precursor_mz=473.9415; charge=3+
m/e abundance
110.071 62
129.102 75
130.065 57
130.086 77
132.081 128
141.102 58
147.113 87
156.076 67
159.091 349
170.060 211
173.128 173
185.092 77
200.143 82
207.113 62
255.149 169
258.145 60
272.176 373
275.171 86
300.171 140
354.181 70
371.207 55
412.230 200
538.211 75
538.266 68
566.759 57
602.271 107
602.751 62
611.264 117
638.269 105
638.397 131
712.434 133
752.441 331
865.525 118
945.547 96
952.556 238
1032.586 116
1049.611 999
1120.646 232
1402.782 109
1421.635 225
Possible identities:
1. WLAPSINLLHQK: very strong, 99%
Calculated mass: 1418.8034 Da; Share of listed intensity explained: 63%; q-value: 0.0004; Order not fixed by the main ion series: W1-L2
Fragment assignments:
110.071  imm H
129.102  y1-H2O
130.086  y1-NH3
147.113  y1
159.091  imm W
185.092  internal PS
258.145  y2-NH3
272.176  a2
275.171  y2
300.171  b2
371.207  b3
412.230  y3
638.397  y5
752.441  y6
865.525  y7
952.556  y8
1032.586  y9-NH3
1049.611  y9
1120.646  y10

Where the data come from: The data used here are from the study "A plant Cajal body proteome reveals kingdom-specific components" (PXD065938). The sample originates from Nicotiana benthamiana. Conditions of this sample: material: leaf nuclear fractions and isolated Cajal bodies; extract: fluorescence-activated sorted nuclei and particles, crosslink reversed; method: label-free, Orbitrap Exploris 480, top20 HCD; pooled peak list. Protease: trypsin. Peaks come from MaxQuant's processed lists, in which most multiply charged fragments are given as 1+.